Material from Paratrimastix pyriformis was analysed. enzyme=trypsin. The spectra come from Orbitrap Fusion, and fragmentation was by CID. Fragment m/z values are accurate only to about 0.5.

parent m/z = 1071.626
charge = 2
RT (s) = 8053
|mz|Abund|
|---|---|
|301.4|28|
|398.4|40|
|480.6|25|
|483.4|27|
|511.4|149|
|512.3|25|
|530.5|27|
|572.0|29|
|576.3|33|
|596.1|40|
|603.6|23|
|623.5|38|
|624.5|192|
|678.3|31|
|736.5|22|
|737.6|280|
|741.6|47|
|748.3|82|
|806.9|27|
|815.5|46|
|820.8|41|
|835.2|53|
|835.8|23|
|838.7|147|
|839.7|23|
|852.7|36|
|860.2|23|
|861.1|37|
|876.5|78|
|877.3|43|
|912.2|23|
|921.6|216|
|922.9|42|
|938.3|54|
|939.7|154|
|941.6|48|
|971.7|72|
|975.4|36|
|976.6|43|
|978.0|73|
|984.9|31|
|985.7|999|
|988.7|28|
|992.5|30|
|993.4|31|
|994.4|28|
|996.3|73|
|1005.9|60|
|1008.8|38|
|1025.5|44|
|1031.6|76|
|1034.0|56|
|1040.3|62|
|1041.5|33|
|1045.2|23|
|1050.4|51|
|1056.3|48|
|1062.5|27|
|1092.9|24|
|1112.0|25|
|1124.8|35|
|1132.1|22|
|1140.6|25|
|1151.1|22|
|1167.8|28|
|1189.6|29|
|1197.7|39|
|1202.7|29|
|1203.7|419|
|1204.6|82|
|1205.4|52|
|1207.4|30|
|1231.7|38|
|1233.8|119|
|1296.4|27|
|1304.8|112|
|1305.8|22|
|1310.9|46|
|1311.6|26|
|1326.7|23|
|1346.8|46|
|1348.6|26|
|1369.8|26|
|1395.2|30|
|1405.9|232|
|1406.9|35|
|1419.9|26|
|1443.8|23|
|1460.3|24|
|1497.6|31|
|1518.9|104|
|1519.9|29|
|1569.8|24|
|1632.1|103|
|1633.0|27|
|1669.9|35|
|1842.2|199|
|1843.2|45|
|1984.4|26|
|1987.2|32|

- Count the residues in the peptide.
  The peptide is 16 residues long.

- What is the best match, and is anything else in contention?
  (+229.16)-APILITTPMVQSMK(+229.16)PG
Confidence: 99%

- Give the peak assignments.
  530.5: y3; 748.3: y5; 876.5: y6; 1203.7: y9; 1304.8: y10; 1405.9: y11; 1518.9: y12; 1632.1: y13; 1842.2: y15; 301.4: b1; 398.4: b2; 511.4: b3; 624.5: b4; 737.6: b5; 838.7: b6; 939.7: b7; 1167.8: b9; 985.7: b14²⁺; 820.8: b6-H2O; 483.4: a3; 921.6: y15²⁺ or b7-H2O; 512.3: b3 M+1; 839.7: b6 M+1; 877.3: y6 M+1; 1204.6: y9 M+1; 1305.8: y10 M+1; 1406.9: y11 M+1; 1519.9: y12 M+1; 1633.0: y13 M+1; 1843.2: y15 M+1

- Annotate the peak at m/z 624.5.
  The ion at m/z 624.5 is b4, corresponding to the first 4 residues (APIL), charge 1+.

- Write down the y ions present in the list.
  y3, y5, y6, y9, y10, y11, y12, y13 and y15.

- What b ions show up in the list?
  b1, b2, b3, b4, b5, b6, b7, b9 and b14.

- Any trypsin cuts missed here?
  Missed cleavages: none.